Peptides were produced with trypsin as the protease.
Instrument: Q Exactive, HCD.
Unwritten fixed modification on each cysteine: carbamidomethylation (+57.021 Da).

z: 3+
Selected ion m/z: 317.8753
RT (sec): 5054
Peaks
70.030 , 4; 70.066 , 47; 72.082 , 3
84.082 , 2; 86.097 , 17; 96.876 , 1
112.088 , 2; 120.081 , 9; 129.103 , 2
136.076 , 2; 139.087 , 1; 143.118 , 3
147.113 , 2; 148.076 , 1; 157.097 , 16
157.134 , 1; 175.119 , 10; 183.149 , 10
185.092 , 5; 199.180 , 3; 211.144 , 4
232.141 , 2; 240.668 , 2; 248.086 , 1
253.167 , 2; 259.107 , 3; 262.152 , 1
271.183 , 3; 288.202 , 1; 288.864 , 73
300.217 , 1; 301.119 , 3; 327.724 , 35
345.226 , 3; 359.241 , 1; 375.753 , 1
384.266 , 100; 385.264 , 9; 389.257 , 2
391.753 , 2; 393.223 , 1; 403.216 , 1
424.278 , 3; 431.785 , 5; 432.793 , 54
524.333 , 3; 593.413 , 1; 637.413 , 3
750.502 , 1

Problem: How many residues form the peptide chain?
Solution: Residues: 8.

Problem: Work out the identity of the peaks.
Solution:
  175.119 y1+ +R
  288.202 y2+ +L
  271.183 y4++ +RP
  327.724 y5++ +I
  384.266 y6++ +L
  432.793 y7++ +P
  288.864 y7+++
  185.092 b2+ +SP
  389.257 b7++
  524.333 y4-NH3+
  637.413 y5-NH3+
  750.502 y6-NH3+
  375.753 y6-NH3++
  424.278 y7-NH3++
  157.097 a2+
  183.149 internal PL-CO
  211.144 internal PL
  70.066 immonium P
  86.097 immonium L/I
  112.088 immonium R-NH3

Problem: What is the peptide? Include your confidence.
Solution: SPLIRPLR
Confidence: near certain
Other possibilities: n/a